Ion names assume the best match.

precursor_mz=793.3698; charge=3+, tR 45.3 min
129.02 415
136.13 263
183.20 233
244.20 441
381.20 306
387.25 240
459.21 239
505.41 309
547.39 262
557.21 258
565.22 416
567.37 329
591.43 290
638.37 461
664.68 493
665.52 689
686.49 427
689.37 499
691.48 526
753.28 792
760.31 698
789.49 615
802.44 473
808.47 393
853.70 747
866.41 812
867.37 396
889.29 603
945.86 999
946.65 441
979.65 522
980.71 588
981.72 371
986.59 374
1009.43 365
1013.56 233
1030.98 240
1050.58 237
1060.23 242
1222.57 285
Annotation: y1-H2O at 129.02 | y3 at 381.20 | b5-H2O at 547.39 | b5 at 565.22 | y5 at 567.37 | y6 at 638.37 | b13^2 at 664.68 | b14-H2O^2 at 691.48 | y7 at 753.28 | b8 at 808.47 | y8 at 866.41 | y8 13C at 867.37 | y9 at 979.65 | b10 at 1009.43 | y10 at 1050.58 | y12 at 1222.57
Rank 1: HGKELGGESNFGDALLDAGESM[Oxidation]K, probability 99%
Modifications: oxidation on M22
Matched intensity: 40%
Organism: Homo sapiens
Residues whose order the peaks leave open: H1-L5, G6-E8, S9-N10, G12-D13, G19-E20, S21-K23

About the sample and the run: Species of origin: Homo sapiens. Recorded for this sample: strain: HEK293T; material: cells; extract: GFP-Trap immunoprecipitate, on-bead tryptic digest. Digestion: trypsin. Which instrument and fragmentation? Orbitrap Fusion and HCD. The fragment scans are low resolution (about ±0.5 m/z).